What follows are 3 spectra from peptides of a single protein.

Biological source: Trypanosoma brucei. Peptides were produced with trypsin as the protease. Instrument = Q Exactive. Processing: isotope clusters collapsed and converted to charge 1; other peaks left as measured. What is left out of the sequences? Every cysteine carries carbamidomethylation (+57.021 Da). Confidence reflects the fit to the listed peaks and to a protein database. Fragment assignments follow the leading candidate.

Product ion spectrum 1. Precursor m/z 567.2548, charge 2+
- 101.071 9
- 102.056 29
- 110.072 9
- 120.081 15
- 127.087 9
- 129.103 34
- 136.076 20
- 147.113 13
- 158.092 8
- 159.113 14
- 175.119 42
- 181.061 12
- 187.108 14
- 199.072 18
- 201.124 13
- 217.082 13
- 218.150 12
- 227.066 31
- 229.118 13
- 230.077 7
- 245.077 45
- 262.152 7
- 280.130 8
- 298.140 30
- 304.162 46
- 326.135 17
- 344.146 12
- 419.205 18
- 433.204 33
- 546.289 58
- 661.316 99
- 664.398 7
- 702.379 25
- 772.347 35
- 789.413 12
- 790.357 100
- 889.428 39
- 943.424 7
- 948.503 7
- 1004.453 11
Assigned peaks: 175.119 y1 +R, 304.162 y2 +E, 433.204 y3 +E, 546.289 y4 +L, 661.316 y5 +D, 790.357 y6 +E, 889.428 y7 +V, 1004.453 y8 +D, 245.077 b2 +ED, 344.146 b3 +V, 158.092 y1-17, 772.347 y6-18, 227.066 b2-18, 326.135 b3-18, 102.056 a1, 217.082 a2, 201.124 internal-VE-28, 229.118 internal-VE
Candidate peptides:
1. EDVEDLEER | 0.90

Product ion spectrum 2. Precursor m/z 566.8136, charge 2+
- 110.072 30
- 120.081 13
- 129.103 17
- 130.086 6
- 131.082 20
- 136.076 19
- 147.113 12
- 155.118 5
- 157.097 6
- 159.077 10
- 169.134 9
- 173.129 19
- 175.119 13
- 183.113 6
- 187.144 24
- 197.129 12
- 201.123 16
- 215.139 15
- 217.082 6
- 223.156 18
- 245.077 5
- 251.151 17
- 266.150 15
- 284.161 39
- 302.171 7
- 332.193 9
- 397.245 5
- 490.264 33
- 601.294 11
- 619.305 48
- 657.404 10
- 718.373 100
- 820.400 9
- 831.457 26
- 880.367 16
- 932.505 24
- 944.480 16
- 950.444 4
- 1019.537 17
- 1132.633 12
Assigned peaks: 147.113 y1 +K, 332.193 y4 +GGA, 490.264 y6 +GT, 619.305 y7 +E, 718.373 y8 +V, 831.457 y9 +I, 932.505 y10 +T, 1019.537 y11 +S, 201.123 b2 +LS, 302.171 b3 +T, 129.103 y1-18, 130.086 y1-17, 601.294 y7-18, 183.113 b2-18, 284.161 b3-18, 397.245 b4-18, 173.129 a2, 131.082 internal-GT-28, 159.077 internal-GT, 187.144 internal-TI-28, 197.129 internal-TI-18, 215.139 internal-TI
Candidate peptides:
1. LSTIVEGTGGAK | 0.99

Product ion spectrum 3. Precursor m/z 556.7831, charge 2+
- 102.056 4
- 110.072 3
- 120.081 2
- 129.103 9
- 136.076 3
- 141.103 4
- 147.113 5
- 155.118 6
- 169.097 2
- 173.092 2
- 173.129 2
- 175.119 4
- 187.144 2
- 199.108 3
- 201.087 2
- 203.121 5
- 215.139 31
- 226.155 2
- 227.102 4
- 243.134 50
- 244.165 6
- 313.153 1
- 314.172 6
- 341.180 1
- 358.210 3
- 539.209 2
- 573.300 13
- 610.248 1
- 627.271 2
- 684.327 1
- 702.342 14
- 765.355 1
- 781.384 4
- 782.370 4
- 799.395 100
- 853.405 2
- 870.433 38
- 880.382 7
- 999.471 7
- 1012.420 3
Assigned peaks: 147.113 y1 +K, 244.165 y2 +P, 358.210 y3 +N, 573.300 y5 +TN, 702.342 y6 +E, 799.395 y7 +P, 870.433 y8 +A, 999.471 y9 +E, 243.134 b2 +IE, 314.172 b3 +A, 129.103 y1-18, 226.155 y2-18, 341.180 y3-17, 684.327 y6-18, 781.384 y7-18, 782.370 y7-17, 853.405 y8-17, 215.139 a2, 141.103 internal-AP-28, 169.097 internal-AP, 173.092 internal-EA-28, 199.108 internal-PE-28, 201.087 internal-EA, 227.102 internal-PE, 102.056 imm. E
Candidate peptides:
1. IEAPETNNPK | 0.99

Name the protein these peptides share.
peptidylprolyl isomerase (Tb08.26N11.470, Q581Y2).

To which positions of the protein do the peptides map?
IEAPETNNPK (55-64), LSTIVEGTGGAK (257-268), EDVEDLEER (272-280).

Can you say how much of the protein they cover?
Coverage = 31/301 residues = 10%.